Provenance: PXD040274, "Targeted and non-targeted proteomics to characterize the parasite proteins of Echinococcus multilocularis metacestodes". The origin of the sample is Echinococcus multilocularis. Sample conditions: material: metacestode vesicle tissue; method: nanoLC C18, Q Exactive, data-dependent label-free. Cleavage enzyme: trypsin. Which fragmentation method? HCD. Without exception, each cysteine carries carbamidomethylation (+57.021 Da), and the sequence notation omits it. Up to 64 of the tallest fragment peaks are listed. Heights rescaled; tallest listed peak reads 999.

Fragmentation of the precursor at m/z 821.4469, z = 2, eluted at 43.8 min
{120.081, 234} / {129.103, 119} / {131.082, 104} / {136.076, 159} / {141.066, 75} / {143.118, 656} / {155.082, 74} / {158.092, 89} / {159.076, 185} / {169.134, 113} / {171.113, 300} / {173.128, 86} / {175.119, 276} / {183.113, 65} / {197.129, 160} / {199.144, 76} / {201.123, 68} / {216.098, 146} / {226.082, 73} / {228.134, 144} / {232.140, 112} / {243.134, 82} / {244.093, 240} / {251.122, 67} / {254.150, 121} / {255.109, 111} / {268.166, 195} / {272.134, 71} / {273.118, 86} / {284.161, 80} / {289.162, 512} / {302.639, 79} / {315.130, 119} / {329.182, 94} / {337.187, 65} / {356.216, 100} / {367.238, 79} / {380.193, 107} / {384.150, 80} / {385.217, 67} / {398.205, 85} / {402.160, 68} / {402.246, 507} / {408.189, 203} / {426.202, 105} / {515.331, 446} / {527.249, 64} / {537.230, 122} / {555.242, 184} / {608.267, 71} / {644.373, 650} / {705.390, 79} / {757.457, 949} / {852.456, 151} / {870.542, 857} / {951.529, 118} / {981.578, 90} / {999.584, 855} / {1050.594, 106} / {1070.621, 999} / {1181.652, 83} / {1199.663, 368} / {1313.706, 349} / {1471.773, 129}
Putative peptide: GIGTNEAEIIEILGGR
P(correct): 0.99
Also possible: none
Elemental formula: C70H120N20O25
Calculated mass: 1640.8733 Da
Error: +3.6 ppm
Intensity explained: 77%
Bonds covered: 14 of 15
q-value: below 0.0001
Observed mass: 1640.879 Da
Assigned peaks: 131.082: internal GT-CO; 141.066: internal GT-H2O; 143.118: a2; 158.092: y1-NH3; 159.076: internal GT; 171.113: b2; 175.119: y1; 216.098: internal TN; 226.082: internal NE-H2O; 228.134: b3; 232.140: y2; 243.134: internal EI; 244.093: internal NE; 255.109: internal GTN-H2O; 272.134: y3-NH3; 273.118: internal GTN; 289.162: y3; 315.130: internal NEA; 329.182: b4; 356.216: internal EII; 385.217: y4-NH3; 402.160: internal GTNE; 402.246: y4; 426.202: b5-NH3; 515.331: y5; 555.242: b6-NH3; 644.373: y6; 757.457: y7; 870.542: y8; 981.578: y9-H2O; 999.584: y9; 1070.621: y10; 1181.652: y11-H2O; 1199.663: y11; 1313.706: y12; 1471.773: y14
Another precursor seems to contribute: VPLVTEFNEESAVVVFSSDIKR [z=3] - 197.129: b2; 705.390: y6; 852.456: y7; 951.529: y8; 1050.594: y9